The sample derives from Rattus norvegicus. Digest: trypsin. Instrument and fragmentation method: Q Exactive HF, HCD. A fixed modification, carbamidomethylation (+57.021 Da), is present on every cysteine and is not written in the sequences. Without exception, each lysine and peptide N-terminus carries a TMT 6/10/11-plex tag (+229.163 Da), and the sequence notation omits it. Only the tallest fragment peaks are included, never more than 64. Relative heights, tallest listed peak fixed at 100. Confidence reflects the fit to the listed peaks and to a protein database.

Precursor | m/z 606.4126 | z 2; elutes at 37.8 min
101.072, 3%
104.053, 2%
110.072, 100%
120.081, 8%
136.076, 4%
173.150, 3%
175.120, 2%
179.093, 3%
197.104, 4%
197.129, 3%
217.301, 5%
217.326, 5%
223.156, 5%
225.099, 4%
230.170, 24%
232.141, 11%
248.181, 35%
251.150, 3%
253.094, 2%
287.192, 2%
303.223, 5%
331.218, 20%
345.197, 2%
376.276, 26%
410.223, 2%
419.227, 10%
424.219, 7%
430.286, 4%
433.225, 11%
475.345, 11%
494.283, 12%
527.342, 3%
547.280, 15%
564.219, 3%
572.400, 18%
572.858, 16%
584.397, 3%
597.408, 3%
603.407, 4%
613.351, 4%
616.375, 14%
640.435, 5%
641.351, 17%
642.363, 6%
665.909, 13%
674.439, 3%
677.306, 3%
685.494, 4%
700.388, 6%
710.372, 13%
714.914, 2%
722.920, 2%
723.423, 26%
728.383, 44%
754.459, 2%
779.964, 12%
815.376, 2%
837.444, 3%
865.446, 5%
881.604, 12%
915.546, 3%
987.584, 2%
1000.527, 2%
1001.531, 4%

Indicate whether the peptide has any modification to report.
No, nothing to report.

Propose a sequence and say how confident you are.
TPVIPVK, 0.95

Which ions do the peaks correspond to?
376.276: y1+
475.345: y2+
572.400: y3+
881.604: y6+
331.218: b1+
527.342: b3+
640.435: b4+
303.223: a1+
597.408: parent-H2O++
230.170: whole tag

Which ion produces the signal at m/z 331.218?
Ion b1+ is the peak at m/z 331.218: the first residue (T), charge 1+.

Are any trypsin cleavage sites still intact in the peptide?
It has none.